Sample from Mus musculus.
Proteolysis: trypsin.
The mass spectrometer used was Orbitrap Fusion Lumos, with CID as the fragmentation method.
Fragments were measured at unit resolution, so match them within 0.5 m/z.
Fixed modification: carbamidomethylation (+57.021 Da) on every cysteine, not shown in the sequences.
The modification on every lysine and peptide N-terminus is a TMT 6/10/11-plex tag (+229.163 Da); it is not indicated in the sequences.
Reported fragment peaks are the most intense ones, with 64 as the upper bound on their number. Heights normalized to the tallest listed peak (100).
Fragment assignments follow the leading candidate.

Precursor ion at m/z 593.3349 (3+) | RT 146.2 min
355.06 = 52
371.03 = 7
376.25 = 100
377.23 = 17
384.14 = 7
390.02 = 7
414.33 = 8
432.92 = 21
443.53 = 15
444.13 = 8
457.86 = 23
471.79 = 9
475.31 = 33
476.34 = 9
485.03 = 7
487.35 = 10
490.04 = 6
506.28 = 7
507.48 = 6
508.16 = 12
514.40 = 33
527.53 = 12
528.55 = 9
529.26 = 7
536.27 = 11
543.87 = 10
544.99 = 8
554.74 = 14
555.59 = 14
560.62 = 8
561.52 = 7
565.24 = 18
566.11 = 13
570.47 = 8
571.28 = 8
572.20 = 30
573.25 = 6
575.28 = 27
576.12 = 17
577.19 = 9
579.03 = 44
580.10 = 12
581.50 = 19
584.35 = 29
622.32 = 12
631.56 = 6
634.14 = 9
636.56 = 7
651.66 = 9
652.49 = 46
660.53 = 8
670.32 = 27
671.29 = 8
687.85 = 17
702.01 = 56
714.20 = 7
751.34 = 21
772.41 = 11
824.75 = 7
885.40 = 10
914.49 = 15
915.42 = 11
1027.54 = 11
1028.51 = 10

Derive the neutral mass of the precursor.
1776.983 Da, obtained as 3 × (m/z − 1.00728).

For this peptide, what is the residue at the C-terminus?
The residue is lysine (K).

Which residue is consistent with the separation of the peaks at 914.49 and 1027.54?
Difference 113.05, in line with leucine or isoleucine (L/I) (residue mass 113.08).

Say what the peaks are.
y1 (376.25), b10++ (702.01), b9++ (652.49), b8++ (579.03), b7++ (514.40), y2 (475.31), b4 (670.32), b6++ (457.86), y4 (751.34), y5++ (432.92), y1 13C (377.23), b6 (914.49), y7++ (554.74), y3 (622.32), b7 (1027.54), b6 13C (915.42), y2 13C (476.34), b4 13C (671.29), y6++ (506.28), b5++ (384.14)

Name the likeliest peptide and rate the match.
1) QPTNPFLEM(ox)VK, probability 99%

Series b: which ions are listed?
b4, b5, b6, b7, b8, b9 and b10.

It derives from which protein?
Sister chromatid cohesion protein PDS5 homolog A (Pds5a, Q6A026), residues 601 to 611.

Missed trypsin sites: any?
No site was missed.